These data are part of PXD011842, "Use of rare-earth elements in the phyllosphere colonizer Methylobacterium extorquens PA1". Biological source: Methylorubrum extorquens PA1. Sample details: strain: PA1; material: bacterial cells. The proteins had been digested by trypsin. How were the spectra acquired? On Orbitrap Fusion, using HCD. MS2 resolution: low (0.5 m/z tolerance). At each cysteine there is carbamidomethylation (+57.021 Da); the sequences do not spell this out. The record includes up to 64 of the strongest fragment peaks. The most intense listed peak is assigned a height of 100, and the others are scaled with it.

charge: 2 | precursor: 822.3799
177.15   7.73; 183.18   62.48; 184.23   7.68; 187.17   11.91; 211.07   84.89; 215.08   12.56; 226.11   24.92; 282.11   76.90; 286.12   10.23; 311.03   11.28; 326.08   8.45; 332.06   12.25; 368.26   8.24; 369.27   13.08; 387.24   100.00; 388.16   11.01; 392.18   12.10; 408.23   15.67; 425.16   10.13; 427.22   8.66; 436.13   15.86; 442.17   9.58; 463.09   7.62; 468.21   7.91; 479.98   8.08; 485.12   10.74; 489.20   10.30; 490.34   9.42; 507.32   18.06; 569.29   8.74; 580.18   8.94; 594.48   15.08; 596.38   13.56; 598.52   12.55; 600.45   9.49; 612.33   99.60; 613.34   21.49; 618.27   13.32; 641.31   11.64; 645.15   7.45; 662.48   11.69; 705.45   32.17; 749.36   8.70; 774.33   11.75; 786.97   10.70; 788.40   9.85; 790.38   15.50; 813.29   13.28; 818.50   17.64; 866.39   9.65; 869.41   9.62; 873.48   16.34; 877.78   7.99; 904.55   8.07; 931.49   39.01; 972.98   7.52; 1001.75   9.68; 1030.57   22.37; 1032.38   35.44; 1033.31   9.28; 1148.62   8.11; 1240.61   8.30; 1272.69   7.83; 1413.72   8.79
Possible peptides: {"MMEAQAQGGQPGAPLAS": "firm, 99%"}
PTMs: none
Monoisotopic mass: 1642.7443 Da
Bond coverage: 8 of 16
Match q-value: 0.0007
From protein: Protein-export protein SecB (secB, A0A1S1P824)
Protein's organism: Methylorubrum extorquens
Neutral mass: 1642.745 Da
Order not fixed by the main ion series: M1-E3, Q5-A6, P11-A13, P14-L15, A16-S17
What each peak is: {"y2": 177.15, "y4-18": 369.27, "y4": 387.24, "y4 M+1": 388.16, "b3": 392.18, "b4": 463.09, "y7": 612.33, "y7 M+1": 613.34, "b6-17": 645.15, "b6": 662.48, "b7": 790.38, "precursor-18^2+": 813.29, "b9": 904.55, "b10": 1032.38, "b10 M+1": 1033.31, "b13-17": 1240.61}